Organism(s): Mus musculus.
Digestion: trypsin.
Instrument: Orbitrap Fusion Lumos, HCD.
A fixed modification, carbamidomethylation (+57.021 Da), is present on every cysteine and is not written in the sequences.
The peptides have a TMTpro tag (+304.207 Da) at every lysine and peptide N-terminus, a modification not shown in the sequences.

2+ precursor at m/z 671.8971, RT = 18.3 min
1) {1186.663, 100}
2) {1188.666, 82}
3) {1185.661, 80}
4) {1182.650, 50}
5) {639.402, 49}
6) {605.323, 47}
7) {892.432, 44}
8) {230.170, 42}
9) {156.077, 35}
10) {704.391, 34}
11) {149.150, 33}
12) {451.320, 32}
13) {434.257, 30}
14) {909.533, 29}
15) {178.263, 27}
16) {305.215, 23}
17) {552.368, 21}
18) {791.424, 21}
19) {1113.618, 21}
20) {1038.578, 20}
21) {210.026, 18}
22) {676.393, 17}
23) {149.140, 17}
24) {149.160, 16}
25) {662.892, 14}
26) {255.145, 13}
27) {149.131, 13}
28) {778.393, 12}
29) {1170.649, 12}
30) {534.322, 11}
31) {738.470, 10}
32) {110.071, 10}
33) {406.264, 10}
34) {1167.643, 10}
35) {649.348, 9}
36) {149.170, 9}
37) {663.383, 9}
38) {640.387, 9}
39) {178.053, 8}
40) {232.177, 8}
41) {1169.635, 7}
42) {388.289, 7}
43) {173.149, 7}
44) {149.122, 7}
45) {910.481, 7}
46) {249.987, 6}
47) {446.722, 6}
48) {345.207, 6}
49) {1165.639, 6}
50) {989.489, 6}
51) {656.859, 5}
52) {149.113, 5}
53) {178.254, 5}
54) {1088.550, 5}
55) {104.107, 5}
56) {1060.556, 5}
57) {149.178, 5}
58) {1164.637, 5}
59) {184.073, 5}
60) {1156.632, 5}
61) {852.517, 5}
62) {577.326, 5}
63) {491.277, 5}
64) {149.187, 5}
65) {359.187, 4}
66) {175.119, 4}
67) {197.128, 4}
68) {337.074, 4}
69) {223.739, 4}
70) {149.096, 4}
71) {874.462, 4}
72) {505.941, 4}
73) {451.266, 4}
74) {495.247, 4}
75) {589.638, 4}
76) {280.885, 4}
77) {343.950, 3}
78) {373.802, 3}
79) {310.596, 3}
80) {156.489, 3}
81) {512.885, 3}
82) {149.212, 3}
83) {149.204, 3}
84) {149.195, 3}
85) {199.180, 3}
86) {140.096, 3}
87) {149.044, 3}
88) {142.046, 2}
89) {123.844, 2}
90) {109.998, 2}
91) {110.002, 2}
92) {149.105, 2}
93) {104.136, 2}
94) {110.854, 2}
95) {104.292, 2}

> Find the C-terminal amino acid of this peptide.
Lysine, written K.

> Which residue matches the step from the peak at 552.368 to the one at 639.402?
They sit 87.034 apart, and that matches serine (S) (residue mass 87.032).

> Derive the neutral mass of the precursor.
It is 1341.780 Da, since (m/z − 1.00728) × 2 gives that value.

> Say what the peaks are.
y1 +K at 451.320 | y2 +T at 552.368 | y3 +S at 639.402 | y4 +V at 738.470 | y5 +N at 852.517 | y6 +G at 909.533 | b1 +E at 434.257 | b2 +G at 491.277 | b3 +N at 605.323 | b4 +V at 704.391 | b5 +S at 791.424 | b6-H2O at 874.462 | a1 at 406.264 | a3 at 577.326 | a4 at 676.393 | p-H2O++ at 662.892 | p-NH3++ at 663.383 | cleaved tag at 305.215

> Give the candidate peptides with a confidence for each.
EGNVSTK (confident)